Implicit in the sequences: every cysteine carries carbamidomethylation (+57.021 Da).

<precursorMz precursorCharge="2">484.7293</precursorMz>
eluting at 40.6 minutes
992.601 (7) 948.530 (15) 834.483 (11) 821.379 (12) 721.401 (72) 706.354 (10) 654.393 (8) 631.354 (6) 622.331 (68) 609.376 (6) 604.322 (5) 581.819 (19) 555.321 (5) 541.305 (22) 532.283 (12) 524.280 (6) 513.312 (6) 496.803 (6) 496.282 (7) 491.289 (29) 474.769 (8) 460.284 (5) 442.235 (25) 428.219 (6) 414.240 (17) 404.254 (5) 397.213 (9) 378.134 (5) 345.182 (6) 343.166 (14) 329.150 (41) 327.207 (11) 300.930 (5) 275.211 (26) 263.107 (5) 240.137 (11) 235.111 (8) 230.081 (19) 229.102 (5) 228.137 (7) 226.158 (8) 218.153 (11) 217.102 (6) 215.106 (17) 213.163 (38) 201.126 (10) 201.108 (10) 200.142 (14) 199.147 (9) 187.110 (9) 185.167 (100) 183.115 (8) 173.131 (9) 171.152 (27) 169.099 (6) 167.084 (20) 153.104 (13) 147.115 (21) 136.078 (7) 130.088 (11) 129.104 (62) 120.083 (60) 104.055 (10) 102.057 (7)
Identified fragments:
- 147.115: y1
- 218.153: y2
- 460.284: y4
- 706.354: y6
- 821.379: y7
- 263.107: b2
- 378.134: b3
- 129.104: y1-H2O
- 130.088: y1-NH3
- 200.142: y2-H2O
- 201.126: y2-NH3
- 235.111: a2
- 102.057: imm E
- 104.055: imm M
- 120.083: imm F
Peptide: FDDMLEAK (99%)
PTMs: none | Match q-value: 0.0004 | From protein: Undecaprenyl-diphosphatase (uppP, A0AAW8RAN6) | Position in protein: 103-110 | Organism: Carnobacterium divergens | Neutral mass: 967.444 Da

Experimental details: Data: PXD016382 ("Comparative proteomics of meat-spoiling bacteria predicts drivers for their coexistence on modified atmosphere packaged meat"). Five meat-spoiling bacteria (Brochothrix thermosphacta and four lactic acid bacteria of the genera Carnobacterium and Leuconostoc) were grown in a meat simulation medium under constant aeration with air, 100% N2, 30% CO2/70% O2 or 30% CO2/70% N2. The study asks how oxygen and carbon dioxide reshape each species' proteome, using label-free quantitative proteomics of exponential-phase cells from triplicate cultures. Recorded for this sample: material: bacterial cells; medium: meat simulation medium; time: exponential growth phase. Proteolysis was carried out with trypsin. Spectra were recorded on Q Exactive HF-X using HCD fragmentation.